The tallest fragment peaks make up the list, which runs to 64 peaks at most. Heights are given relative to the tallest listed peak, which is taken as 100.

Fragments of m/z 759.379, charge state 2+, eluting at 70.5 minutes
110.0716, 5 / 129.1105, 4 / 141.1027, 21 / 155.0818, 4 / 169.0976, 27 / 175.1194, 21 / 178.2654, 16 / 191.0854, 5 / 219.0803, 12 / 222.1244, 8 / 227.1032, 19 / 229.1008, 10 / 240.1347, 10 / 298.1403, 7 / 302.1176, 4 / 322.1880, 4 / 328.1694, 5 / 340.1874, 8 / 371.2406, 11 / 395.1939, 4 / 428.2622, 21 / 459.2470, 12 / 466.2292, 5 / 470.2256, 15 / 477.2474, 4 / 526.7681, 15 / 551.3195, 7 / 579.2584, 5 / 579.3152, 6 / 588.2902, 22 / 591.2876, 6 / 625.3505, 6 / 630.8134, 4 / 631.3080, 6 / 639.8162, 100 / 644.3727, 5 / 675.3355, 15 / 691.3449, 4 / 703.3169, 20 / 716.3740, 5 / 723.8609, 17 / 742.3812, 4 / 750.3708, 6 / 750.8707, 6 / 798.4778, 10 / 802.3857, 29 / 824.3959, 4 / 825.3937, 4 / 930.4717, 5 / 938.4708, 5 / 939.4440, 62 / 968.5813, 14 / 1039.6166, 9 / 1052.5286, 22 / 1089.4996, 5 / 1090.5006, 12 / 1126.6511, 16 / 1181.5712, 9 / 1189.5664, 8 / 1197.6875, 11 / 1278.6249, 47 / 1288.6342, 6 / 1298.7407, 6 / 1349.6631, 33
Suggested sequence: APAPEIHVDEHFR
Match confidence: toss-up, 50%
Alternative assignments: APAPELHVDEHFR [toss-up, 50%]
Observed mass: 1516.743 Da
Interpreted peaks (best match):
| m/z | ion |
|---|---|
| 110.0716 | H immonium |
| 141.1027 | a2 |
| 169.0976 | b2 |
| 175.1194 | y1 |
| 222.1244 | b3-H2O |
| 227.1032 | int PE |
| 240.1347 | b3 |
| 298.1403 | int APE |
| 322.1880 | y2 |
| 340.1874 | int PEI |
| 395.1939 | int PAPE |
| 459.2470 | y3 |
| 466.2292 | b5 |
| 470.2256 | y7 2+ |
| 477.2474 | int PEIH |
| 526.7681 | y8 2+ |
| 551.3195 | a6 |
| 579.3152 | b6 |
| 588.2902 | y4 |
| 591.2876 | y9 2+ |
| 630.8134 | y10-H2O 2+ |
| 631.3080 | y10-NH3 2+ |
| 639.8162 | y10 2+ |
| 675.3355 | y11 2+ |
| 691.3449 | int PEIHVD |
| 703.3169 | y5 |
| 716.3740 | b7 |
| 723.8609 | y12 2+ |
| 750.3708 | prec-H2O 2+ |
| 750.8707 | prec-NH3 2+ |
| 802.3857 | y6 |
| 930.4717 | b9 |
| 939.4440 | y7 |
| 1052.5286 | y8 |
| 1181.5712 | y9 |
| 1278.6249 | y10 |
| 1349.6631 | y11 |

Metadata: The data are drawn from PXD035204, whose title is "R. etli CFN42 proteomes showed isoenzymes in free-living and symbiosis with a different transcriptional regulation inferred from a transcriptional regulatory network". Material from Rhizobium etli CFN 42 was analysed. Recorded for this sample: strain: CFN42; material: free-living cells; setting: free-living culture; time: 6 h growth; medium: minimal medium with ammonium chloride and succinate. Proteolysis was carried out with trypsin. How were the spectra acquired? On LTQ, using HCD.